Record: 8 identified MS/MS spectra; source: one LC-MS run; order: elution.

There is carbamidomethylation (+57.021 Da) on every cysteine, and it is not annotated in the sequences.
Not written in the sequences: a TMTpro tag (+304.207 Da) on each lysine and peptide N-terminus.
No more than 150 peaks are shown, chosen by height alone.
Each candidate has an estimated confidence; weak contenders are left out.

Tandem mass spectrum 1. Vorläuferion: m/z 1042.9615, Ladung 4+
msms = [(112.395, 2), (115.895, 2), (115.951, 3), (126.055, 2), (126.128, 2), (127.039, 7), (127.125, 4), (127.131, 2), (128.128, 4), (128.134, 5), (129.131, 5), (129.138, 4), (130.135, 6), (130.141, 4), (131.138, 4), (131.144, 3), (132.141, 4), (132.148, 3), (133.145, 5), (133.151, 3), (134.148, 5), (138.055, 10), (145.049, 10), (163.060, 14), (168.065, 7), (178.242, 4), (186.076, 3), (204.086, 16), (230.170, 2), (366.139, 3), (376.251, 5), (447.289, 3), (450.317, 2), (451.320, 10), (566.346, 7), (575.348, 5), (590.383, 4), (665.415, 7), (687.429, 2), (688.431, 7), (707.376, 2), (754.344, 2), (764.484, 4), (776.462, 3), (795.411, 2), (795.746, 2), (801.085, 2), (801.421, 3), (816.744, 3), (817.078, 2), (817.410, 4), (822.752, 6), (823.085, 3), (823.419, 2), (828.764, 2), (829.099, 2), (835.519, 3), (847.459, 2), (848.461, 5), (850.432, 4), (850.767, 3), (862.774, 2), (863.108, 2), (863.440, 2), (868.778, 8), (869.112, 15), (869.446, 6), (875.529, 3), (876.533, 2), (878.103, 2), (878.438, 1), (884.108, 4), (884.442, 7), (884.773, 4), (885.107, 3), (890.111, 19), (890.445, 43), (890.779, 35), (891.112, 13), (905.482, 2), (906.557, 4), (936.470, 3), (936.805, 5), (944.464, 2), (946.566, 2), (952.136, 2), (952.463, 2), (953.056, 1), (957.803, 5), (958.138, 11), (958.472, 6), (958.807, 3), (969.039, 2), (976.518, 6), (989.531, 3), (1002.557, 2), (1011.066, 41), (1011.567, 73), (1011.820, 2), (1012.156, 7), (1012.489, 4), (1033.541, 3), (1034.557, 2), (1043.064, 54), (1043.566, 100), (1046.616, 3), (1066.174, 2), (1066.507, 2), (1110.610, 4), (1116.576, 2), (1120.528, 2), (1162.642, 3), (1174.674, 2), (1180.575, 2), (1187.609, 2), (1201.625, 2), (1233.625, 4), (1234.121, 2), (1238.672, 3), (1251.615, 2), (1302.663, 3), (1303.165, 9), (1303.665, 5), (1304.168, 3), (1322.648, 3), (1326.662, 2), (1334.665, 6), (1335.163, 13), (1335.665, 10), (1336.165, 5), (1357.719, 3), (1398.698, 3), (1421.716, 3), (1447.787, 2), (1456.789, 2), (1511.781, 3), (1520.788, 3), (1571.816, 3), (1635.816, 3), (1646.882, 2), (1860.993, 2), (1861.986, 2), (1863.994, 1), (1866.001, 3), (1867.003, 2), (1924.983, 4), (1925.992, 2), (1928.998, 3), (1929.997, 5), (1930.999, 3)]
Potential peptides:
* TALWVATDHNM[+15.9949]DN[+1702.5813]TSTVLR isolated at M+1 (probable)
Chemical formula: C163[13C]7H276N30[15N]2O85S | Taxon: Homo sapiens
Marked peaks: 126.128 = reporter | 127.125 = reporter | 127.131 = reporter | 128.128 = reporter | 128.134 = reporter | 129.131 = reporter | 129.138 = reporter | 130.135 = reporter | 130.141 = reporter | 131.138 = reporter | 131.144 = reporter | 132.141 = reporter | 132.148 = reporter | 133.145 = reporter | 133.151 = reporter | 134.148 = reporter | 138.055 = ox HexNAc fragment | 168.065 = ox HexNAc-2H2O | 186.076 = ox HexNAc-H2O | 204.086 = ox HexNAc | 366.139 = ox HexHexNAc | 575.348 = y5 | 590.383 = b3 | 707.376 = b10^2+ | 776.462 = b4 | 875.529 = b5 | 876.533 = b5 M+1 | 890.111 = Y1^3+ | 890.445 = Y1^3+ M+1 | 890.779 = Y1^3+ M+2 | 891.112 = Y1^3+ M+3 | 946.566 = b6 | 957.803 = Y2^3+ | 958.138 = Y2^3+ M+1 | 958.472 = Y2^3+ M+2 | 958.807 = Y2^3+ M+3 | 1011.820 = Y3^3+ | 1012.156 = Y3^3+ M+1 | 1012.489 = Y3^3+ M+2 | 1162.642 = b8 | 1334.665 = Y1^2+ | 1335.163 = Y1^2+ M+1 | 1335.665 = Y1^2+ M+2 | 1336.165 = Y1^2+ M+3

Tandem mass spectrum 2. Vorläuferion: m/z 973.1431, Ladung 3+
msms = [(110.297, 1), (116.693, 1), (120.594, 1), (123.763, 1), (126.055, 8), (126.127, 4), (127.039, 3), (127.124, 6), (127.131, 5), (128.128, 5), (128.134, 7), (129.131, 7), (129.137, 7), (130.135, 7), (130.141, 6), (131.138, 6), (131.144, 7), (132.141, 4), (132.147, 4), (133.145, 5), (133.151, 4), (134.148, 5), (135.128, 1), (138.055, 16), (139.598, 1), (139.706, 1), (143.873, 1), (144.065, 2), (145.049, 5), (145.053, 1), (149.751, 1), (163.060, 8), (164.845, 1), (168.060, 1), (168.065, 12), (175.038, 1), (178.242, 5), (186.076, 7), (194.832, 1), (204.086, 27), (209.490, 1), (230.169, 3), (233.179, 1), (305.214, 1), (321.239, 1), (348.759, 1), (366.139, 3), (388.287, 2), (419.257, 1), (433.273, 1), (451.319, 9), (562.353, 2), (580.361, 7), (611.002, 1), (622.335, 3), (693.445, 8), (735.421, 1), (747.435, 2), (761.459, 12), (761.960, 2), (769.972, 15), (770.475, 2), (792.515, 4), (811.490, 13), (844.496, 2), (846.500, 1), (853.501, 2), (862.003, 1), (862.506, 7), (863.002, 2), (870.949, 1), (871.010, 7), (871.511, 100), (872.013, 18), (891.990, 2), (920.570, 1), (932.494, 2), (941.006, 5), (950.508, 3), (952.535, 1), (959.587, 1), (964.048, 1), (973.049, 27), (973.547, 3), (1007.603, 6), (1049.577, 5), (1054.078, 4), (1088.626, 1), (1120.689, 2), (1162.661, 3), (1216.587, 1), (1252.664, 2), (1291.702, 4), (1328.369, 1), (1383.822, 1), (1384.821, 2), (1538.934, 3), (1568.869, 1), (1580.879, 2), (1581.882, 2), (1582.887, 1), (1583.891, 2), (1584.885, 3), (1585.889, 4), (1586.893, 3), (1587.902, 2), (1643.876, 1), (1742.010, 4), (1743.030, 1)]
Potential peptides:
* N[+1378.4757]ISQVLEK (probable)
Chemical formula: C108[13C]14H207N15[15N]4O60 | Taxon: Homo sapiens
Marked peaks: 126.127 = reporter | 127.124 = reporter | 127.131 = reporter | 128.128 = reporter | 128.134 = reporter | 129.131 = reporter | 129.137 = reporter | 130.135 = reporter | 130.141 = reporter | 131.138 = reporter | 131.144 = reporter | 132.141 = reporter | 132.147 = reporter | 133.145 = reporter | 133.151 = reporter | 134.148 = reporter | 138.055 = ox HexNAc fragment | 144.065 = ox HexNAc fragment | 168.065 = ox HexNAc-2H2O | 186.076 = ox HexNAc-H2O | 204.086 = ox HexNAc | 305.214 = whole tag | 366.139 = ox HexHexNAc | 419.257 = b1 | 451.319 = y1 | 562.353 = y2-H2O | 580.361 = y2 | 693.445 = y3 | 747.435 = b4 | 769.972 = Y0^2+ | 770.475 = Y0^2+ M+1 | 792.515 = y4 | 846.500 = b5 | 871.511 = Y1^2+ | 872.013 = Y1^2+ M+1 | 920.570 = y5 | 959.587 = b6 | 1007.603 = y6 | 1054.078 = Y3^2+ | 1088.626 = b7 | 1120.689 = y7 | 1538.934 = Y0 | 1742.010 = Y1

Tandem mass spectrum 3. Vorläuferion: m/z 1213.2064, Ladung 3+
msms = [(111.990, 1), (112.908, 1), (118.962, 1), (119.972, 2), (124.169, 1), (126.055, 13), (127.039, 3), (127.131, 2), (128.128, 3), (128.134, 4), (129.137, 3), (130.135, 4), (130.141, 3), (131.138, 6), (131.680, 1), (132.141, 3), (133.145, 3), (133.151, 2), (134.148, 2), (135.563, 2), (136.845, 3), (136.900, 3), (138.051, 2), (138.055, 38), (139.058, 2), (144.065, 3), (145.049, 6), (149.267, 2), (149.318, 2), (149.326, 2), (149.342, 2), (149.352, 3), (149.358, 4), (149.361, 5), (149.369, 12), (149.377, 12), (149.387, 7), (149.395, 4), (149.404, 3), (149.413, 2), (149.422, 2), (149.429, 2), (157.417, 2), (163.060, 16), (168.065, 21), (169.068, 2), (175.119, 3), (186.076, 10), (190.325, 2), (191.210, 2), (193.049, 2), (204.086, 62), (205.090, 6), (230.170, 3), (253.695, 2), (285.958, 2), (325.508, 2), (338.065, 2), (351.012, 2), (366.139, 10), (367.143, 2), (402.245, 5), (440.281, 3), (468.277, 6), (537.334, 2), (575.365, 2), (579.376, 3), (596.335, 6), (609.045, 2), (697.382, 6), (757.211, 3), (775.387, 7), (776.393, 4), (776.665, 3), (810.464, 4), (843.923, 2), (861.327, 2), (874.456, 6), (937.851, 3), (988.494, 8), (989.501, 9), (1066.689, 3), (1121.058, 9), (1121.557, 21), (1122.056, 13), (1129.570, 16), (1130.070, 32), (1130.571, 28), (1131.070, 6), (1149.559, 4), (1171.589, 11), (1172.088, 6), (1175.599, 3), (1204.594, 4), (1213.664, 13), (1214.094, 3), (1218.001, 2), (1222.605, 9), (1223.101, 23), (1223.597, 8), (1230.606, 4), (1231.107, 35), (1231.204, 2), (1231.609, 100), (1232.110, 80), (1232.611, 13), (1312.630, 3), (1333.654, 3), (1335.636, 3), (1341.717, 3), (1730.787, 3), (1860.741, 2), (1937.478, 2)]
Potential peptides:
* YQTLN[+1378.4757]CSVNVNCVNIR isolated at M+1 (probable)
Chemical formula: C140[13C]7H243N29[15N]2O70S2 | Taxon: Homo sapiens
Marked peaks: 127.131 = reporter | 128.128 = reporter | 128.134 = reporter | 129.137 = reporter | 130.135 = reporter | 130.141 = reporter | 131.138 = reporter | 132.141 = reporter | 133.145 = reporter | 133.151 = reporter | 134.148 = reporter | 138.055 = ox HexNAc fragment | 139.058 = ox HexNAc fragment M+1 | 144.065 = ox HexNAc fragment | 168.065 = ox HexNAc-2H2O | 169.068 = ox HexNAc-2H2O M+1 | 175.119 = y1 | 186.076 = ox HexNAc-H2O | 204.086 = ox HexNAc | 205.090 = ox HexNAc M+1 | 366.139 = ox HexHexNAc | 367.143 = ox HexHexNAc M+1 | 402.245 = y3 | 440.281 = a1 | 468.277 = b1 | 596.335 = b2 | 697.382 = b3 | 775.387 = y6 | 776.393 = y6 M+1 | 810.464 = b4 | 874.456 = y7 | 988.494 = y8 | 989.501 = y8 M+1 | 1129.570 = Y0^2+ | 1130.070 = Y0^2+ M+1 | 1130.571 = Y0^2+ M+2 | 1131.070 = Y0^2+ M+3 | 1231.107 = Y1^2+ | 1231.609 = Y1^2+ M+1 | 1232.110 = Y1^2+ M+2 | 1232.611 = Y1^2+ M+3

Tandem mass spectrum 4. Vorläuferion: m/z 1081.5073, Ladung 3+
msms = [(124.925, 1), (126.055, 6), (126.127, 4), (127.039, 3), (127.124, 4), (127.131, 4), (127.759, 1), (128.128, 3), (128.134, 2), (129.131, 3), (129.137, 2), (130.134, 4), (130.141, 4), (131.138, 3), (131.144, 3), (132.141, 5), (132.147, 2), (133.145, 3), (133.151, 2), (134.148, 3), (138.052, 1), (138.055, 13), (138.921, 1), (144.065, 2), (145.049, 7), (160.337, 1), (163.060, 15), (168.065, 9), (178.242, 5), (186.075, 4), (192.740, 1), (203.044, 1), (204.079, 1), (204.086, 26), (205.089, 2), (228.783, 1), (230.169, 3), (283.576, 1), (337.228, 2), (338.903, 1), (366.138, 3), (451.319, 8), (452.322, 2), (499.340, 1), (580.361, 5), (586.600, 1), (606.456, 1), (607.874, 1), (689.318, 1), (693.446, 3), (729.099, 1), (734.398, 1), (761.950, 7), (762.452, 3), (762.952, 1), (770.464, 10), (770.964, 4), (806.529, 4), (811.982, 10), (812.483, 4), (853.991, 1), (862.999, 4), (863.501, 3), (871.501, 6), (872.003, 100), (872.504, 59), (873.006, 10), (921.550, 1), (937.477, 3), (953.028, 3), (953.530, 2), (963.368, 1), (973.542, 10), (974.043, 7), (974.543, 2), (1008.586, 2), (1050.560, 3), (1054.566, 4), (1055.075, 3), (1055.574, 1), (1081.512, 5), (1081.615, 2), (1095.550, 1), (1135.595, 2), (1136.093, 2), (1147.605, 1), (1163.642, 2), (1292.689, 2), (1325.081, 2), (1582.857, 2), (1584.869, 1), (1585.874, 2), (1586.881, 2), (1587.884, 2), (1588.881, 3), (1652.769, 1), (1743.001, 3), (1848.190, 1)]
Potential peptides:
* N[+1702.5813]LSDLLEK (probable)
Chemical formula: C120[13C]14H226N14[15N]4O71
Marked peaks: 126.127 = reporter | 127.124 = reporter | 127.131 = reporter | 128.128 = reporter | 128.134 = reporter | 129.131 = reporter | 129.137 = reporter | 130.134 = reporter | 130.141 = reporter | 131.138 = reporter | 131.144 = reporter | 132.141 = reporter | 132.147 = reporter | 133.145 = reporter | 133.151 = reporter | 134.148 = reporter | 138.055 = ox HexNAc fragment | 144.065 = ox HexNAc fragment | 168.065 = ox HexNAc-2H2O | 186.075 = ox HexNAc-H2O | 204.086 = ox HexNAc | 205.089 = ox HexNAc M+1 | 366.138 = ox HexHexNAc | 451.319 = y1 | 452.322 = y1 M+1 | 580.361 = y2 | 693.446 = y3 | 734.398 = b4 | 770.464 = Y0^2+ | 770.964 = Y0^2+ M+1 | 806.529 = y4 | 872.003 = Y1^2+ | 872.504 = Y1^2+ M+1 | 873.006 = Y1^2+ M+2 | 921.550 = y5 | 973.542 = Y2^2+ | 974.043 = Y2^2+ M+1 | 974.543 = Y2^2+ M+2 | 1008.586 = y6 | 1054.566 = Y3^2+ | 1055.075 = Y3^2+ M+1 | 1055.574 = Y3^2+ M+2 | 1135.595 = Y4^2+ | 1136.093 = Y4^2+ M+1 | 1743.001 = Y1

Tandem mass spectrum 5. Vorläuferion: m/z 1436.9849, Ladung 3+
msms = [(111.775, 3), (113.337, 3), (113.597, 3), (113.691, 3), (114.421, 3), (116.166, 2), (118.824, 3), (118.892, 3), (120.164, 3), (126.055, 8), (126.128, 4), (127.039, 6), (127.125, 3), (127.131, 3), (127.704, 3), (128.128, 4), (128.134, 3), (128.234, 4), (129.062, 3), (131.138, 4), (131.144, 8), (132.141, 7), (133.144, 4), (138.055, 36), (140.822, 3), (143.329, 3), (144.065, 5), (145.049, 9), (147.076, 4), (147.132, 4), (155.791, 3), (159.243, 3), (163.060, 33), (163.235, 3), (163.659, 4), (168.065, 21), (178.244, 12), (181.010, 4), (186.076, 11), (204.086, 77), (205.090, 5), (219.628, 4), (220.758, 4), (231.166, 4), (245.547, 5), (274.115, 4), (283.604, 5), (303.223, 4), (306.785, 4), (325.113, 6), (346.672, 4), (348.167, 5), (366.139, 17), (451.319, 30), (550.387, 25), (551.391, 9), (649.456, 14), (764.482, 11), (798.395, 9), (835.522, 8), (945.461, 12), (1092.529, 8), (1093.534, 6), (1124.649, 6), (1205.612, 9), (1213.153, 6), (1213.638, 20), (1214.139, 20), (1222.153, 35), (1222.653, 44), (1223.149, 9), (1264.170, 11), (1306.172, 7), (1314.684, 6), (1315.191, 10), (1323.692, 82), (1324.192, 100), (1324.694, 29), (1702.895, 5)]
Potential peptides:
* EGSGYFFLN[+1864.6342]TSTADVVK isolated at M+1 (probable)
Chemical formula: C169[13C]14H289N23[15N]4O89 | Taxon: Homo sapiens
Marked peaks: 126.128 = reporter | 127.125 = reporter | 127.131 = reporter | 128.128 = reporter | 128.134 = reporter | 131.138 = reporter | 131.144 = reporter | 132.141 = reporter | 133.144 = reporter | 138.055 = ox HexNAc fragment | 144.065 = ox HexNAc fragment | 168.065 = ox HexNAc-2H2O | 186.076 = ox HexNAc-H2O | 204.086 = ox HexNAc | 205.090 = ox HexNAc M+1 | 366.139 = ox HexHexNAc | 451.319 = y1 | 550.387 = y2 | 551.391 = y2 M+1 | 649.456 = y3 | 764.482 = y4 | 798.395 = b5 | 835.522 = y5 | 945.461 = b6 | 1092.529 = b7 | 1093.534 = b7 M+1 | 1124.649 = y8 | 1205.612 = b8 | 1222.153 = Y0^2+ | 1222.653 = Y0^2+ M+1 | 1223.149 = Y0^2+ M+2 | 1323.692 = Y1^2+ | 1324.192 = Y1^2+ M+1 | 1324.694 = Y1^2+ M+2

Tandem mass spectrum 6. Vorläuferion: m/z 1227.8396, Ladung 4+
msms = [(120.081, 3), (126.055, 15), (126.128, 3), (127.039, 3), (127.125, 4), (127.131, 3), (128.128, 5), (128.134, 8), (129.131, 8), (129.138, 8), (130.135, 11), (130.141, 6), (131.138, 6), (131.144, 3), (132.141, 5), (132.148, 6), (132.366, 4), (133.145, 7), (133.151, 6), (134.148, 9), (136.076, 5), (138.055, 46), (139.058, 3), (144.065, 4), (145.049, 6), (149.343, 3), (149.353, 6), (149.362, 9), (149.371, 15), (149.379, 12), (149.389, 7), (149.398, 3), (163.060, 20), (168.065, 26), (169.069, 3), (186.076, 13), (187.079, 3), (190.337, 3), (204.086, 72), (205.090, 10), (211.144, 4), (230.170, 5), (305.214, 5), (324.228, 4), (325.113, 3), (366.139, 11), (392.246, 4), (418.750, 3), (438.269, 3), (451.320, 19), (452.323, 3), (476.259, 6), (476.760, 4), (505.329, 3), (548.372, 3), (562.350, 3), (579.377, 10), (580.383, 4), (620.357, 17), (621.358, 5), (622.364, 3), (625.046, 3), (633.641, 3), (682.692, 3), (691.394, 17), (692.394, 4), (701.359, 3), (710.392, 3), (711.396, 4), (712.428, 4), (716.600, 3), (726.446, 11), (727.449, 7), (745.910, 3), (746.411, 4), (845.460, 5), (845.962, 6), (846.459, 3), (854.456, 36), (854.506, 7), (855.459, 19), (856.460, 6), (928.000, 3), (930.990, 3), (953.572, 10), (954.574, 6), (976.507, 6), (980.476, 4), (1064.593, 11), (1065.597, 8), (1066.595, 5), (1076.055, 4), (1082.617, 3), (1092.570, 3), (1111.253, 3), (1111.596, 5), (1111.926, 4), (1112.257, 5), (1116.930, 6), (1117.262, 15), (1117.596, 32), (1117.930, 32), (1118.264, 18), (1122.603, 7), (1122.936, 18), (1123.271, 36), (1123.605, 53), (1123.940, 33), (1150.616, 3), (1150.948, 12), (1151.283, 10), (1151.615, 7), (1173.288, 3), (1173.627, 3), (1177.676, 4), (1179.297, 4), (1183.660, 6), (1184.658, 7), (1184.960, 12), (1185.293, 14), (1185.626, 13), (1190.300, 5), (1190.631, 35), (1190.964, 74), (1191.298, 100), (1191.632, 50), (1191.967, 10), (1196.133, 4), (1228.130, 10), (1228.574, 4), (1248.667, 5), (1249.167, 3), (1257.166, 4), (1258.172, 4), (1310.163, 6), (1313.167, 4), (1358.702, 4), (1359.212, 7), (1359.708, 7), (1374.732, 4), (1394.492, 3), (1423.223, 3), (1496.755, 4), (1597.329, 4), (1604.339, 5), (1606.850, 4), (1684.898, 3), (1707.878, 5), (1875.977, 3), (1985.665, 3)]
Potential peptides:
* SLDAYPILNQAQALEN[+1540.5285]HTEVQFQK isolated at M+2 (probable)
Chemical formula: C196[13C]14H335N37[15N]4O91 | Taxon: Homo sapiens
Marked peaks: 120.081 = imm F | 126.128 = reporter | 127.125 = reporter | 127.131 = reporter | 128.128 = reporter | 128.134 = reporter | 129.131 = reporter | 129.138 = reporter | 130.135 = reporter | 130.141 = reporter | 131.138 = reporter | 131.144 = reporter | 132.141 = reporter | 132.148 = reporter | 133.145 = reporter | 133.151 = reporter | 134.148 = reporter | 136.076 = imm Y | 138.055 = ox HexNAc fragment | 139.058 = ox HexNAc fragment M+1 | 144.065 = ox HexNAc fragment | 168.065 = ox HexNAc-2H2O | 169.069 = ox HexNAc-2H2O M+1 | 186.076 = ox HexNAc-H2O | 187.079 = ox HexNAc-H2O M+1 | 204.086 = ox HexNAc | 205.090 = ox HexNAc M+1 | 211.144 = int. PI | 305.214 = whole tag | 324.228 = int. PIL | 366.139 = ox HexHexNAc | 392.246 = b1 | 438.269 = int. PILN | 451.320 = y1 | 452.323 = y1 M+1 | 505.329 = b2 | 562.350 = y2-NH3 | 579.377 = y2 | 580.383 = y2 M+1 | 620.357 = b3 | 621.358 = b3 M+1 | 622.364 = b3 M+2 | 691.394 = b4 | 692.394 = b4 M+1 | 726.446 = y3 | 727.449 = y3 M+1 | 854.456 = b5 | 854.506 = y4 | 855.459 = b5 M+1 | 856.460 = b5 M+2 | 953.572 = y5 | 954.574 = y5 M+1 | 1064.593 = b7 | 1065.597 = b7 M+1 | 1066.595 = b7 M+2 | 1082.617 = y6 | 1122.603 = Y0^3+ | 1122.936 = Y0^3+ M+1 | 1123.271 = Y0^3+ M+2 | 1123.605 = Y0^3+ M+3 | 1177.676 = b8 | 1183.660 = y7 | 1184.658 = y7 M+1 | 1190.300 = Y1^3+ | 1190.631 = Y1^3+ M+1 | 1190.964 = Y1^3+ M+2 | 1191.298 = Y1^3+ M+3 | 1875.977 = y13

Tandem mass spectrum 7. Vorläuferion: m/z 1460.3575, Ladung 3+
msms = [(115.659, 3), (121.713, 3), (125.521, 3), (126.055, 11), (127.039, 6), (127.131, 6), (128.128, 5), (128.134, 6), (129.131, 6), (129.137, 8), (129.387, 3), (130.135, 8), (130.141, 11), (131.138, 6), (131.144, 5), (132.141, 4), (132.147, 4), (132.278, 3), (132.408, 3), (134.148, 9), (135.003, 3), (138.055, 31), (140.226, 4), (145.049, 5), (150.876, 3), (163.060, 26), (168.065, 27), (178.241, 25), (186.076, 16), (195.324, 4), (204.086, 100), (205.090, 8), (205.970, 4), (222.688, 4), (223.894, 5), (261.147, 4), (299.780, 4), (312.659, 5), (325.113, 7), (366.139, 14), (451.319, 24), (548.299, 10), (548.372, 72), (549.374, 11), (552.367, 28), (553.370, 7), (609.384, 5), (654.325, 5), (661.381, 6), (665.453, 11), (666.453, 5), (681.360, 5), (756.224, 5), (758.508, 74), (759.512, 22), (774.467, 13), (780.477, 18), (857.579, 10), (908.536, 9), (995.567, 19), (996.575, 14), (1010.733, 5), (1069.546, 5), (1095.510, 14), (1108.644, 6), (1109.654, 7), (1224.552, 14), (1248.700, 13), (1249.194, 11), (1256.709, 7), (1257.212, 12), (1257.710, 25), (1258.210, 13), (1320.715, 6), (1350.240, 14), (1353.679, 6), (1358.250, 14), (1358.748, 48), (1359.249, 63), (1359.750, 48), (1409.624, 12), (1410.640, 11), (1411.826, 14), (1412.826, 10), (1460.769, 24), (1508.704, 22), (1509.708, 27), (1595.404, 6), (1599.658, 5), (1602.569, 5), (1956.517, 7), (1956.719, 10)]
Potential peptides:
* QDILN[+1864.6342]NSLTTLSQDITK isolated at M+2 (probable)
Chemical formula: C166[13C]14H304N26[15N]4O92 | Taxon: Homo sapiens
Marked peaks: 127.131 = reporter | 128.128 = reporter | 128.134 = reporter | 129.131 = reporter | 129.137 = reporter | 130.135 = reporter | 130.141 = reporter | 131.138 = reporter | 131.144 = reporter | 132.141 = reporter | 132.147 = reporter | 134.148 = reporter | 138.055 = ox HexNAc fragment | 168.065 = ox HexNAc-2H2O | 186.076 = ox HexNAc-H2O | 204.086 = ox HexNAc | 205.090 = ox HexNAc M+1 | 366.139 = ox HexHexNAc | 451.319 = y1 | 548.299 = b2 | 552.367 = y2 | 553.370 = y2 M+1 | 661.381 = b3 | 665.453 = y3 | 666.453 = y3 M+1 | 774.467 = b4 | 780.477 = y4 | 908.536 = y5 | 995.567 = y6 | 996.575 = y6 M+1 | 1108.644 = y7 | 1109.654 = y7 M+1 | 1256.709 = Y0^2+ | 1257.212 = Y0^2+ M+1 | 1257.710 = Y0^2+ M+2 | 1258.210 = Y0^2+ M+3 | 1358.250 = Y1^2+ | 1358.748 = Y1^2+ M+1 | 1359.249 = Y1^2+ M+2 | 1359.750 = Y1^2+ M+3

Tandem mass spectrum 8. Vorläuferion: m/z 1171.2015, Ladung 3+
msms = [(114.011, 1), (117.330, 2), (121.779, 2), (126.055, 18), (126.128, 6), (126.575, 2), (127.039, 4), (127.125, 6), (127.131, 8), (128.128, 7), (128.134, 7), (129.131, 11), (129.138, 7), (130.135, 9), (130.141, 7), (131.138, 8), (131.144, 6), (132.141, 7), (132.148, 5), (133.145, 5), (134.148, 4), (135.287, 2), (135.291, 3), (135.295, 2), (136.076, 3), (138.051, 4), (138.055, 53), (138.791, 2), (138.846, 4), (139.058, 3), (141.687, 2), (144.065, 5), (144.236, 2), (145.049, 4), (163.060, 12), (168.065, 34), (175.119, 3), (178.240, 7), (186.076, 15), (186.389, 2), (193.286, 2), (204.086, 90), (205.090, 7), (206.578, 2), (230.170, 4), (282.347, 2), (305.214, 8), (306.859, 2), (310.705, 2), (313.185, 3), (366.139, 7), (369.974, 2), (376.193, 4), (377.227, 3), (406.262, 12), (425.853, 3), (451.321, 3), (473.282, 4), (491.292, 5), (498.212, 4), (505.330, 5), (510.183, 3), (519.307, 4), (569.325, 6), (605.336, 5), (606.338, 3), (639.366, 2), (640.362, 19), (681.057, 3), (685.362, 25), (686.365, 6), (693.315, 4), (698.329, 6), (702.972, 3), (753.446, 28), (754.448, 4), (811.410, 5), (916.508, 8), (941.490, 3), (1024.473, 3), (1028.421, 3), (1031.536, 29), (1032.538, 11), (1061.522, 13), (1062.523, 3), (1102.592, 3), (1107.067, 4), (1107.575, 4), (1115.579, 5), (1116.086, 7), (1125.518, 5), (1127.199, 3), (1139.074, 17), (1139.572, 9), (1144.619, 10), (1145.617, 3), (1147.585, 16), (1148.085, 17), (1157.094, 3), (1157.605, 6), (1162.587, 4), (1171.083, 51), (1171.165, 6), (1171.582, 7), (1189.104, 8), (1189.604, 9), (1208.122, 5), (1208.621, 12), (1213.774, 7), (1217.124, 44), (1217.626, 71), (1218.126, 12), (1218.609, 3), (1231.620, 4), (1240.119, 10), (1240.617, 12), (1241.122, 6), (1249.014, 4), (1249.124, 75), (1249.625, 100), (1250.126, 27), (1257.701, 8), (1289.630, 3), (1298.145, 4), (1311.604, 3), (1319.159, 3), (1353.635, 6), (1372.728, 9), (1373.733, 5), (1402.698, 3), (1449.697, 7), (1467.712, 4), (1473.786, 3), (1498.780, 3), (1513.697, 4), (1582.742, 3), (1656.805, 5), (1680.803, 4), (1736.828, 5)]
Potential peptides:
* TYAIYDLLDTAM[+15.9949]IN[+1216.4229]NSR isolated at M+1 (probable)
Chemical formula: C140[13C]7H237N25[15N]2O68S | Taxon: Homo sapiens
Marked peaks: 126.128 = reporter | 127.125 = reporter | 127.131 = reporter | 128.128 = reporter | 128.134 = reporter | 129.131 = reporter | 129.138 = reporter | 130.135 = reporter | 130.141 = reporter | 131.138 = reporter | 131.144 = reporter | 132.141 = reporter | 132.148 = reporter | 133.145 = reporter | 134.148 = reporter | 136.076 = imm Y | 138.055 = ox HexNAc fragment | 139.058 = ox HexNAc fragment M+1 | 144.065 = ox HexNAc fragment | 168.065 = ox HexNAc-2H2O | 175.119 = y1 | 186.076 = ox HexNAc-H2O | 204.086 = ox HexNAc | 205.090 = ox HexNAc M+1 | 305.214 = whole tag | 366.139 = ox HexHexNAc | 376.193 = y3 | 406.262 = b1 | 569.325 = b2 | 640.362 = b3 | 753.446 = b4 | 754.448 = b4 M+1 | 916.508 = b5 | 1031.536 = b6 | 1032.538 = b6 M+1 | 1144.619 = b7 | 1145.617 = b7 M+1 | 1147.585 = Y0^2+ | 1148.085 = Y0^2+ M+1 | 1249.124 = Y1^2+ | 1249.625 = Y1^2+ M+1 | 1250.126 = Y1^2+ M+2 | 1257.701 = b8 | 1372.728 = b9 | 1373.733 = b9 M+1 | 1473.786 = b10

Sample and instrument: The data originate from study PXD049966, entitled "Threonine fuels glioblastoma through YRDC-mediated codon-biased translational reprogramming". This sample is of Homo sapiens origin. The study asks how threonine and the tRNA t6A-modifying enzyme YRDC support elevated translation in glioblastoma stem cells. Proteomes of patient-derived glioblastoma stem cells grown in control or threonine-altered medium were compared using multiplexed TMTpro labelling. Experimental condition: strain: GSC456; material: glioblastoma stem cells; health: glioblastoma; fraction: 04. The protease here was trypsin. Data were collected with HCD fragmentation on Orbitrap Fusion Lumos.